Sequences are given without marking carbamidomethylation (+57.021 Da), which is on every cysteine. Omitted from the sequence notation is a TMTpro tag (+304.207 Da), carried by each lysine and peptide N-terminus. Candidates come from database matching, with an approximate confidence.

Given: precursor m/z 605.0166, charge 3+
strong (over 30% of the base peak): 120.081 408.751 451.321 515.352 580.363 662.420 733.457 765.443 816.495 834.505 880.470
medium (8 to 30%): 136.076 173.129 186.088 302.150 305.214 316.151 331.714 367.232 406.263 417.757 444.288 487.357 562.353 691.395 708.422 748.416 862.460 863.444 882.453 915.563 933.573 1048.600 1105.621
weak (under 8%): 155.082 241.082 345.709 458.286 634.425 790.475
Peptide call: PIFATVDGQEK
Match probability: 99%
Lower-ranked matches: none close
PTMs: only the fixed ones; Elemental formula: C70[13C]14H135N15[15N]4O24; Mass error: +0.1 ppm; Protein: Mitochondrial-processing peptidase subunit alpha (Pmpca, Q9DC61); Location: 53-63; Stretches of unproven order: P1-I2
Matched peaks: 120.081 Imm-F, 186.088 int. GQ, 305.214 whole tag, 316.151 int. TVD, 345.709 y3-H2O²⁺, 451.321 y1, 487.357 a2, 515.352 b2, 562.353 y2-H2O, 580.363 y2, 634.425 a3, 662.420 b3, 691.395 y3-NH3, 708.422 y3, 733.457 b4, 748.416 y4-NH3, 765.443 y4, 816.495 b5-H2O, 834.505 b5, 862.460 y5-H2O, 863.444 y5-NH3, 880.470 y5, 915.563 b6-H2O, 933.573 b6, 1048.600 b7, 1105.621 b8

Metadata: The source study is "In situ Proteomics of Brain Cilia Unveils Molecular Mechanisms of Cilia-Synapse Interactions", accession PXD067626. Species sampled: Mus musculus. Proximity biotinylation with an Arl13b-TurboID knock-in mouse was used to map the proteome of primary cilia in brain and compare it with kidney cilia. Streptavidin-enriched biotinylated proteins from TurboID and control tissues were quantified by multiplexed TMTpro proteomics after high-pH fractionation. Sample conditions: extract: streptavidin-enriched biotinylated proteins; fraction: fraction 6. Digestion protease: trypsin. Acquired with HCD fragmentation.